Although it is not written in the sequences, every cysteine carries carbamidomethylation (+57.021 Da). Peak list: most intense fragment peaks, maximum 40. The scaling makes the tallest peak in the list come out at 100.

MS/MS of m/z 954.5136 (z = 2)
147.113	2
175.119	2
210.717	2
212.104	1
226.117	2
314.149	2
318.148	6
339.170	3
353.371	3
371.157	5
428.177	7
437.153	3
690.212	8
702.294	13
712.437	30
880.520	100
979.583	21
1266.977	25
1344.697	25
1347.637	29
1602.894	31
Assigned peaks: 147.113 = y1 +K | 712.437 = y7 | 880.520 = y9 +PA | 979.583 = y10 +V | 702.294 = b7 | 1602.894 = y16-H2O | 371.157 = b4-H2O | 428.177 = b5-H2O | 212.104 = internal-PN
Peptide call: [Acetyl]-SASTGQQVQVPAPNAGLLK (90%)
Modifications: acetylation on the N-terminus; Molecular formula: C82H138N24O28; Monoisotopic mass: 1907.0112 Da; Precursor mass error: +0.7 ppm; Bond coverage: 5 of 18; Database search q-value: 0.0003; Organism: Chlamydomonas reinhardtii

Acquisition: Material from Chlamydomonas reinhardtii was analysed. Experimental condition: material: cells, membrane-enriched pellet; treatment: control (UV-B blocked); time: 16 h; medium: High Salt Medium. The protein sample was treated with trypsin for digestion. Spectra were acquired on Q Exactive HF.